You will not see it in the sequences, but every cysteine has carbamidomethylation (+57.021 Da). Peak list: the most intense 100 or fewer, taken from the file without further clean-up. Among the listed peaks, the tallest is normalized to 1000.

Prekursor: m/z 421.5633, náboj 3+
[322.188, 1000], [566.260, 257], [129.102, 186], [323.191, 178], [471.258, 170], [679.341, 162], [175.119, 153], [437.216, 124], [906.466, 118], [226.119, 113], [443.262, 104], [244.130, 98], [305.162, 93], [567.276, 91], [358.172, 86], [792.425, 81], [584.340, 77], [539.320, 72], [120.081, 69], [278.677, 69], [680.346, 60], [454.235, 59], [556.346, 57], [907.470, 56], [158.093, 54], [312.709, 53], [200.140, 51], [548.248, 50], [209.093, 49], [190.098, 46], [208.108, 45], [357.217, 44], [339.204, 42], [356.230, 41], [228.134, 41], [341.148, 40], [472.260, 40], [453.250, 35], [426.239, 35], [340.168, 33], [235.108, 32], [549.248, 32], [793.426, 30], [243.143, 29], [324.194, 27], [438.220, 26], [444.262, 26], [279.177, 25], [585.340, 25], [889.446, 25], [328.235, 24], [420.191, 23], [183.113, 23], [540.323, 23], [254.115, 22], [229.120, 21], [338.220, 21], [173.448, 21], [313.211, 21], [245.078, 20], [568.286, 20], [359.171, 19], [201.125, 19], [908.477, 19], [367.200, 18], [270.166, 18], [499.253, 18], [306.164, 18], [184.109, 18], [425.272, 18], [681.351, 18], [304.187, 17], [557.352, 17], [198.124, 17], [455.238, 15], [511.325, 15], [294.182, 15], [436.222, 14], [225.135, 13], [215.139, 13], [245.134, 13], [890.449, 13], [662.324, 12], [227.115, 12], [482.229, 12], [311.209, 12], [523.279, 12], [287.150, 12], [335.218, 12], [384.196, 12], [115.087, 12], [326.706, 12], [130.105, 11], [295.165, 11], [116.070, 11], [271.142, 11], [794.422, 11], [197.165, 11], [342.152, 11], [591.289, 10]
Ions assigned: 175.119: y1 | 322.188: y2 | 437.216: y3 | 566.260: y4 | 679.341: y5 | 792.425: y6 | 906.466: y7 | 229.120: b2 | 357.217: b3 | 471.258: b4 | 584.340: b5 | 158.093: y1-NH3 | 305.162: y2-NH3 | 548.248: y4-H2O | 662.324: y5-NH3 | 889.446: y7-NH3 | 339.204: b3-H2O | 453.250: b4-H2O | 454.235: b4-NH3 | 201.125: a2 | 443.262: a4 | 556.346: a5 | 200.140: int NI-CO | 228.134: int NI | 243.143: int KN | 244.130: int DK | 245.078: int ED | 356.230: int KNI | 358.172: int DKN | 120.081: Imm-F | 245.134: int DK+i | 306.164: y2-NH3+i | 323.191: y2+i | 324.194: y2+2i | 438.220: y3+i | 444.262: a4+i | 455.238: b4-NH3+i | 472.260: b4+i | 549.248: y4-H2O+i | 557.352: a5+i | 585.340: b5+i | 680.346: y5+i | 681.351: y5+2i | 793.426: y6+i | 794.422: y6+2i | 890.449: y7-NH3+i | 907.470: y7+i | 908.477: y7+2i
Proposed peptides:
#1 IDKNILEDFR: 99%
Elemental formula: C56H91N15O18
Calculated mass: 1261.6667 Da
Mass error: +1.1 ppm
Matched intensity: 72%
Backbone bonds with an ion: 8 of 9
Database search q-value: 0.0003
Protein match: AMP-binding enzyme (HMPREF0397_1293, D5RDK8)
Observed mass: 1261.668 Da

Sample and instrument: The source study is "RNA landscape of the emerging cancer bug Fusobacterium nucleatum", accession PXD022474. The sample material stems from Fusobacterium nucleatum subsp. nucleatum ATCC 23726. Enzyme used for proteolysis: trypsin. Setup: Orbitrap Fusion, HCD.